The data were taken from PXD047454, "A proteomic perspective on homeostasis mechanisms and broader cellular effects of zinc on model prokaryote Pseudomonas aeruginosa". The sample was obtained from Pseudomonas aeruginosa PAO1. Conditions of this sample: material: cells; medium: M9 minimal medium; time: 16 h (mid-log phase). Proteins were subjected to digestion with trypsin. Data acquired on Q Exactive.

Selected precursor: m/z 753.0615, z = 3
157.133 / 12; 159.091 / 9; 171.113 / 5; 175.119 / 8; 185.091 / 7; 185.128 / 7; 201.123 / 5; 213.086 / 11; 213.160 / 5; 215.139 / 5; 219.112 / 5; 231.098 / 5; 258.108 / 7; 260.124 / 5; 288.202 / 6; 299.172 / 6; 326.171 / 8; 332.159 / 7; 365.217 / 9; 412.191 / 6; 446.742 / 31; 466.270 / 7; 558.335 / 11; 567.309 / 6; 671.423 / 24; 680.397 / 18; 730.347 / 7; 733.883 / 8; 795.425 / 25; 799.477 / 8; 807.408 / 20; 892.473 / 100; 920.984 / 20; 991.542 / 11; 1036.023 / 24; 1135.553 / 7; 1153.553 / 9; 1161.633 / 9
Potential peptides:
  TGTFFATEQLGIVPDLTTFAK, 99%
PTMs: none
Calculated mass: 2256.1678 Da
Precursor mass error: -2.3 ppm
Explained intensity: 62%
Cleavages seen: 9 of 20
Protein's organism: Pseudomonas aeruginosa
Neutral mass: 2256.163 Da
Order not fixed by the main ion series: T1-T3, F4-G11, F19-K21
Identified fragments: 365.22 is y_3 +FAK, 466.27 is y_4 +T, 567.31 is y_5 +T, 680.40 is y_6 +L, 795.43 is y_7 +D, 892.47 is y_8 +P, 446.74 is y_8(2+), 991.54 is y_9 +V, 260.12 is b_3 +TGT, 1153.55 is b_11, 201.12 is y_2-17, 1135.55 is b_11-18, 171.11 is internal-LG, 185.09 is internal-PD-28, 213.09 is internal-PD, 213.16 is internal-IV, 215.14 is internal-LT, 219.11 is internal-FA, 231.10 is internal-TE, 258.11 is internal-EQ, 299.17 is internal-QLG, 326.17 is internal-PDL